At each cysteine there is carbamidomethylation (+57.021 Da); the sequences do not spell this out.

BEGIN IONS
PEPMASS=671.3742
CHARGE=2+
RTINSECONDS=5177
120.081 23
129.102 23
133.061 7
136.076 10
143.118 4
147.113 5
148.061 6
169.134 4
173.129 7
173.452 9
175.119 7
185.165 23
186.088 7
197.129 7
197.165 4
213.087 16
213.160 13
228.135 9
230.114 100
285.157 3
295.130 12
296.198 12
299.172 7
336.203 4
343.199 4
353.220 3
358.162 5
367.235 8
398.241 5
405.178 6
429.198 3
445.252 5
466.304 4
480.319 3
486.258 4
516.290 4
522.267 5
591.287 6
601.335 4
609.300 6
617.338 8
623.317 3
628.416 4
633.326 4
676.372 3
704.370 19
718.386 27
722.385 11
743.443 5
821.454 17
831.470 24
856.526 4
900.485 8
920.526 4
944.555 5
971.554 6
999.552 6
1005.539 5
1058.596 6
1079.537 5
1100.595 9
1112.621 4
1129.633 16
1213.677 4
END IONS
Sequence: FKDEIAPVVIPN
P(correct): 99%
Modified residues: none
Precursor mass error: -0.1 ppm
Bond coverage: 5 of 11
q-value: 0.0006
Source protein: Acetyl-CoA C-acetyltransferase (atoB, D5RE94)
Precursor neutral mass: 1340.734 Da
Specificity: one end was not made by the enzyme
Ions assigned:
imm F 120.081
y1 133.061
y2-NH3 213.087
y2 230.114
internal-PVV 296.198
y3 343.199
internal-DEI 358.162
internal-APVV 367.235
internal-DEIA 429.198
internal-KDEI 486.258
b5 633.326
b8 900.485
a9 971.554
b9 999.552

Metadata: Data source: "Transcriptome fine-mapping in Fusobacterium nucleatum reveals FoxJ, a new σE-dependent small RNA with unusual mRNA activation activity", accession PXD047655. Biological source: Fusobacterium nucleatum subsp. nucleatum ATCC 23726. Conditions of this sample: strain: ATCC 23726; material: cells; genome: NZ_CP028109.1. The proteins were cleaved with trypsin. The peptide ions were fragmented by HCD; the mass spectrometer was Orbitrap Fusion.